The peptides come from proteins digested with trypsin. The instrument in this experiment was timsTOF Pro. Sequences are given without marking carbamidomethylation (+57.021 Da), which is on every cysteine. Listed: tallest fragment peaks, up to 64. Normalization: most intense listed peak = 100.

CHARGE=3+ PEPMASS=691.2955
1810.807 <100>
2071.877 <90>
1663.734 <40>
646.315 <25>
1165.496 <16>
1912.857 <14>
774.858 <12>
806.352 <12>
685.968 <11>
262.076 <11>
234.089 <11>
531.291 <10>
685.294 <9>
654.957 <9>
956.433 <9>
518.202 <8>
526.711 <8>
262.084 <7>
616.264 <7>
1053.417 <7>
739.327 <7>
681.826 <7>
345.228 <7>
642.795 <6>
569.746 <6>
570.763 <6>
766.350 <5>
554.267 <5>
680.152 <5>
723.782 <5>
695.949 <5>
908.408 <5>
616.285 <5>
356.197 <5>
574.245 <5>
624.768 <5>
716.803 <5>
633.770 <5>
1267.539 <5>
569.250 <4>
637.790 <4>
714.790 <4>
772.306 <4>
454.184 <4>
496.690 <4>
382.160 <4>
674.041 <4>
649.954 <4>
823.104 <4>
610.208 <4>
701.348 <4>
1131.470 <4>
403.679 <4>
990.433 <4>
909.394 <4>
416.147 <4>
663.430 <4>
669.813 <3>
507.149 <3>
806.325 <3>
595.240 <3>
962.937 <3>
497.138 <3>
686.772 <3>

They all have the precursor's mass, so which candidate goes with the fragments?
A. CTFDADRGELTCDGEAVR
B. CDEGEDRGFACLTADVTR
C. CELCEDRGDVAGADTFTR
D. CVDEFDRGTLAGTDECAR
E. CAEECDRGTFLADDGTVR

It's A: CTFDADRGELTCDGEAVR. b and y ion matches: 15 for A, 1 for B, 1 for C, 1 for D and 1 for E.

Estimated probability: 0.99
Matched peaks: 345.23 (y3), 531.29 (y5), 646.32 (y6), 806.35 (y7), 403.68 (y7^2+), 681.83 (y12^2+), 739.33 (y13^2+), 774.86 (y14^2+), 1663.73 (y15), 1810.81 (y16), 956.43 (y17^2+), 262.08 (b2), 526.71 (b9^2+), 1165.50 (b10), 633.77 (b11^2+), 766.35 (y14-17^2+), 518.20 (b9-17^2+), 574.25 (b10-18^2+), 624.77 (b11-18^2+), 234.09 (a2), 685.29 (p-18^3+), 2071.88 (p)